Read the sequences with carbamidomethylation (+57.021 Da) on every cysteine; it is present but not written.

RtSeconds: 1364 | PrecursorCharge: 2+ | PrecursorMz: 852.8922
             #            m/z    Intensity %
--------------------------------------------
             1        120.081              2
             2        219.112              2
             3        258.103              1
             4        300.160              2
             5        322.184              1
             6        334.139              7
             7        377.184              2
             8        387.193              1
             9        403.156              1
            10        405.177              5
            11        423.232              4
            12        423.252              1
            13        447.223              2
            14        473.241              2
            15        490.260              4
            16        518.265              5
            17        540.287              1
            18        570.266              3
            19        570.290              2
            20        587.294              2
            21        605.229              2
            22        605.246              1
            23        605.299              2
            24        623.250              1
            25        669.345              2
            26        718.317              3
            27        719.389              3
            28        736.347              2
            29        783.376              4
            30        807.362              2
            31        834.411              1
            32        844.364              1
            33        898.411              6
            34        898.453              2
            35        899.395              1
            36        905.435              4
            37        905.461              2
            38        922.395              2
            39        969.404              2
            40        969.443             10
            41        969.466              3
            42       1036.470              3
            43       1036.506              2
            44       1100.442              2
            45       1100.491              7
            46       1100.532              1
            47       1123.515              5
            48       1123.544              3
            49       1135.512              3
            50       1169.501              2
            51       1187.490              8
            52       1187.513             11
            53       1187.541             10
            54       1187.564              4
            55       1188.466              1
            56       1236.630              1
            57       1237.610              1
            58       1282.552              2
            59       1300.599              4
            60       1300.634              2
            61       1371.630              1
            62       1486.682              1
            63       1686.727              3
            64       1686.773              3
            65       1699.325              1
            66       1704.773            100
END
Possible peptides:
* FADALSMADNVM[+15.9949]TFR [0.99]
PTMs: oxidation on M12 | Formula: C73H113N19O24S2 | Calculated mass: 1703.7647 Da | Mass error: +3.0 ppm | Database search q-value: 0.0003 | Order not fixed by the main ion series: F1-A2, F14-R15
Labelled peaks: 120.08 = immonium F, 219.11 = b(2), 258.10 = int(ADA), 300.16 = int(DAL), 322.18 = y(2), 334.14 = b(3), 377.18 = a(4), 387.19 = int(DALS), 405.18 = b(4), 423.23 = y(3), 490.26 = a(5), 518.27 = b(5), 570.27 = y(4), 587.29 = b(6)-H2O, 605.30 = b(6), 669.35 = y(5), 718.32 = b(7)-H2O, 719.39 = y(6)-CH4SO, 736.35 = b(7), 783.38 = y(6), 807.36 = b(8), 834.41 = y(7)-CH4SO, 844.36 = p-NH3++, 898.41 = y(7), 905.44 = y(8)-CH4SO, 922.40 = b(9), 969.44 = y(8), 1036.47 = b(10), 1100.49 = y(9), 1123.52 = y(10)-CH4SO, 1135.51 = b(11), 1169.50 = y(10)-H2O, 1187.51 = y(10), 1282.55 = b(12), 1300.60 = y(11), 1371.63 = y(12), 1486.68 = y(13), 1704.77 = p

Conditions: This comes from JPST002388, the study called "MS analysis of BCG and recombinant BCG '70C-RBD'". Recorded for this sample: organism: Mycobacterium bovis BCG; medium: Sauton medium; extract: SDS-PAGE gel band, in-gel trypsin digest. Proteins were cut into peptides with trypsin. Instrument = TripleTOF 5600.